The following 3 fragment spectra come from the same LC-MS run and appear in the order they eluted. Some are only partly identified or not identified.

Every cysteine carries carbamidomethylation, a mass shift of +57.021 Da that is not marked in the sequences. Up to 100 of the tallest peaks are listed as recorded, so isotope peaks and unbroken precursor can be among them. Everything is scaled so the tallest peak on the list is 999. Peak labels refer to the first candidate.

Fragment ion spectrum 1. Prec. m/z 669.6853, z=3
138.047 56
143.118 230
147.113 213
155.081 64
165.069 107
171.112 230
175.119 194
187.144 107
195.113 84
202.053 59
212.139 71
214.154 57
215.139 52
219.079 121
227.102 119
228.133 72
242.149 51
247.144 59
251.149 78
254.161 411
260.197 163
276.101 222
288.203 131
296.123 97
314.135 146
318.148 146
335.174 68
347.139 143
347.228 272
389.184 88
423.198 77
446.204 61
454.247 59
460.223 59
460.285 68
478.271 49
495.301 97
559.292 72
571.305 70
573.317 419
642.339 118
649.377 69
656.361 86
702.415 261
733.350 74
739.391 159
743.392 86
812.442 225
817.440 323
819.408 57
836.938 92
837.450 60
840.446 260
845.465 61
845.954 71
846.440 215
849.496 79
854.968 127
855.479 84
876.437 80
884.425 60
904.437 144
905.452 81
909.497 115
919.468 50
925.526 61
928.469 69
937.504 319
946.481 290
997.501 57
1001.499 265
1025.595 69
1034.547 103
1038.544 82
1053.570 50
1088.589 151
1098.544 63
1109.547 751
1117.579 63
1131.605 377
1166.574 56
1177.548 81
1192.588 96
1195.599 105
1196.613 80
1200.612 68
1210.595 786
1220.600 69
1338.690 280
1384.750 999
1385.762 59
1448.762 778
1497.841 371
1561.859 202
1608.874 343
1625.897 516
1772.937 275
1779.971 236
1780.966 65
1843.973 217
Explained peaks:
143.12: a2+
147.11: y1+
171.11: b2+
260.20: y2+
296.12: int. PES-H2O
314.14: int. PES
318.15: b3+
347.14: int. AM[Oxidation]Q
347.23: y3+
389.18: int. M[Oxidation]QL
446.20: b4+
460.22: int. AM[Oxidation]QL
495.30: int. QLPR
559.29: b5+
573.32: y5+
656.36: y6-CH4SO+
743.39: y7-CH4SO+
812.44: b7+
836.94: y15-NH3++
840.45: y8-CH4SO+
845.47: y15++
904.44: y8+
909.50: b8+
937.50: y9-CH4SO+
1001.50: y9+
1034.55: y10-CH4SO+
1098.54: y10+
1131.61: y11-CH4SO+
1195.60: y11+
1196.61: y11+ isotope
1384.75: y13-CH4SO+
1385.76: y13-CH4SO+ isotope
1448.76: y13+
1497.84: y14-CH4SO+
1561.86: y14+
1625.90: y15-CH4SO+
1772.94: y16-CH4SO+
1843.97: y17-CH4SO+
Rank 1: VAM[Oxidation]QLPRPPPPSM[Oxidation]PESLK
Certainty: very high, 99%
Source protein: Phosphate carrier protein, mitochondrial (G4V6T6); Precursor neutral mass: 2006.034 Da

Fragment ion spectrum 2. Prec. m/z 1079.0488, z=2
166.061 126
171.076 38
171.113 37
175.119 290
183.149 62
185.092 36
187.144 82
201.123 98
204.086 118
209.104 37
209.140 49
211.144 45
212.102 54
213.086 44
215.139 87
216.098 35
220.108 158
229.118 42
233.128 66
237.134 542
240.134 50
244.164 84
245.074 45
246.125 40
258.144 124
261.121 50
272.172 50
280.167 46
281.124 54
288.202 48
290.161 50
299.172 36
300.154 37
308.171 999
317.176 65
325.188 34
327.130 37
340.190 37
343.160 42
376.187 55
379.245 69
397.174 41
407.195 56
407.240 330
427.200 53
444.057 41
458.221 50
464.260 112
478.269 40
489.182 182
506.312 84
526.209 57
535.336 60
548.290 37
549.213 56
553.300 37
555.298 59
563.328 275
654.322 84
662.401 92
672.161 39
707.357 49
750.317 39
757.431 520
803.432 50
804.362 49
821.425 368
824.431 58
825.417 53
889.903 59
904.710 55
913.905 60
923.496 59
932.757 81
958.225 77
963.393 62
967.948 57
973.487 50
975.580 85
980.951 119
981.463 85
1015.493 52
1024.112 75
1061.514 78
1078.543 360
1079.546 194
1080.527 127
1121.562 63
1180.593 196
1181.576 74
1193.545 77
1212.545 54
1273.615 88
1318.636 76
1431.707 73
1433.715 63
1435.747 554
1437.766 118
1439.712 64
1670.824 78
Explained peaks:
209.14: a2+
237.13: b2+
290.16: b3-H2O+
308.17: b3+
379.25: a4+
407.24: b4+
478.27: y4+
506.31: b5+
535.34: a6+
563.33: b6+
662.40: b7+
757.43: y7-CH4SO+
821.43: y7+
1431.71: y13-CH4SO+
1433.72: b14+
Rank 1: VHAVVGVLTDETDPM[Oxidation]VTVMK
Certainty: moderate, 80%
Not ruled out: VHAVVGVLTDETDPMVTVM[Oxidation]K (very low, 10%)
Positional isomers that this scan does not fully resolve.
Precursor neutral mass: 2156.083 Da

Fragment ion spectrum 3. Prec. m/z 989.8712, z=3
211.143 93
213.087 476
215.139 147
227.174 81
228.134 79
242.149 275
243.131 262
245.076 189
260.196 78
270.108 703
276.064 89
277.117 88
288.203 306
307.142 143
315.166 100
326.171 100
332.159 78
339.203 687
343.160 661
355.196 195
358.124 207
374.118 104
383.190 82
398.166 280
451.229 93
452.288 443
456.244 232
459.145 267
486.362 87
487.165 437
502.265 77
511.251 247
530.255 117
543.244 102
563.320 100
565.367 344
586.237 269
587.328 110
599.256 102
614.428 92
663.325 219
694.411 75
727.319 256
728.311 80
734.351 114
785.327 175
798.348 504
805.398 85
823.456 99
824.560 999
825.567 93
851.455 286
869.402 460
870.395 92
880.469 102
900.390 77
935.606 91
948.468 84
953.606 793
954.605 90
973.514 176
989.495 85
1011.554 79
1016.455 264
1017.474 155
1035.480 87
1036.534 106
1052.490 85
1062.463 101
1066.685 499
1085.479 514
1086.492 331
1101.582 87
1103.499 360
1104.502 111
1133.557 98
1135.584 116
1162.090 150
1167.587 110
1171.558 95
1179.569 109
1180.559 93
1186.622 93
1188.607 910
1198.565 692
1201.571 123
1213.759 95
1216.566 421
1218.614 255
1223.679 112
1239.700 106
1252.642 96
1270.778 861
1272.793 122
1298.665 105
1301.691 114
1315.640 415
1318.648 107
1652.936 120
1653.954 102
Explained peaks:
260.20: y2+
270.11: int. GPD
326.17: int. PDL
339.20: int. PLQ
383.19: int. GPDL
452.29: int. PLQL
486.36: y4+
543.24: b10-H2O++
565.37: int. PLQLL
599.26: b5+
614.43: y5+
663.33: b6-CH4SO+
727.32: b6+
798.35: b7+
805.40: b8-CH4SO+
824.56: y7+
825.57: y7+ isotope
869.40: b8+
935.61: y8-H2O+
953.61: y8+
954.61: y8+ isotope
1016.46: b9+
1066.69: y9+
1085.48: b10-H2O+
1086.49: b10-H2O+ isotope
1103.50: b10+
1104.50: b10+ isotope
1198.57: b11-H2O+
1213.76: y10+
1216.57: b11+
1270.78: y11+
1315.64: b12+
1652.94: y15+
1653.95: y15+ isotope
Rank 1: TVM[Oxidation]NHQAAFSLVGPDLGFIEPLQLLLK
Certainty: very high, 99%
Precursor neutral mass: 2966.592 Da
Apparently also in the isolation window: ELFECISQCILNALNR, charge 2, m/z 990.49; its peaks: y5+ 587.33, y9+ 1101.58, y10+ 1188.61, y11+ 1301.69

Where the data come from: Source organism: Schistosoma mansoni. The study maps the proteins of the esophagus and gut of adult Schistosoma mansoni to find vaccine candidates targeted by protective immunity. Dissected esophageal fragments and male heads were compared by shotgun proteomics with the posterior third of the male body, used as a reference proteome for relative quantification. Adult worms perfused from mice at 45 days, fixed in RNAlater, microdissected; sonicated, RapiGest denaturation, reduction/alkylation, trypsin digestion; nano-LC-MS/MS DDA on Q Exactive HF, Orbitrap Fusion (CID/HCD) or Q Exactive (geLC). Experimental condition: material: male head; time: adult, 45 days after mouse infection; sex: male. Proteolysis was carried out with trypsin.